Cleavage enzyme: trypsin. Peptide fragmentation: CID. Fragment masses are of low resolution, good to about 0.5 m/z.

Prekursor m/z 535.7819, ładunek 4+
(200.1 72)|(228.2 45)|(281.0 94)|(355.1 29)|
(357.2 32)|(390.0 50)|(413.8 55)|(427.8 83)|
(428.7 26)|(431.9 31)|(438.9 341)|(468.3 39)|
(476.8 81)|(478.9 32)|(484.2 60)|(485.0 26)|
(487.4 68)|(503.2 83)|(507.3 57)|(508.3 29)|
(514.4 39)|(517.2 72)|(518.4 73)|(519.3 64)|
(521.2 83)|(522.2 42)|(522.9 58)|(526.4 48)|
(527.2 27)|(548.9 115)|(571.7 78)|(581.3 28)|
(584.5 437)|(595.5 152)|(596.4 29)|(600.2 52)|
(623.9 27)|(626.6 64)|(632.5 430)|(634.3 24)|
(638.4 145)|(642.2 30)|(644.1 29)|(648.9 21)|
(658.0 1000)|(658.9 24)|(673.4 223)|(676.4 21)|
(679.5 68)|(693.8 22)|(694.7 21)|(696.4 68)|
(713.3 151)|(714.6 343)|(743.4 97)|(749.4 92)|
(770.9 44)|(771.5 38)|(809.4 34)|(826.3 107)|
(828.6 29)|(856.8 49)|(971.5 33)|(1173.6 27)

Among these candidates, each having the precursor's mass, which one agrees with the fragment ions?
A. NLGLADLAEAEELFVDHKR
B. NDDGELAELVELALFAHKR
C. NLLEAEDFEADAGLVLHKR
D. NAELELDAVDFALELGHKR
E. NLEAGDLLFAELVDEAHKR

Answer: E
b and y ion matches: 7 for A, 7 for B, 4 for C, 6 for D and 24 for E.

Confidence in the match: firm, 99%
Peak labels: y11^2+ (658.0); y10^2+ (584.5); y17-H2O^3+ (632.5); y12^2+ (714.6); y11^3+ (438.9); y16^3+ (595.5); b7 (713.3); y17^3+ (638.4); y9^2+ (548.9); b8 (826.3); y7^2+ (427.8); y12^3+ (476.8); a2 (200.1); b9^2+ (487.4); b10^2+ (522.9); b6 (600.2); b2 (228.2); y13^2+ (770.9); b8-NH3 (809.4); y14^2+ (828.6); b11 (1173.6)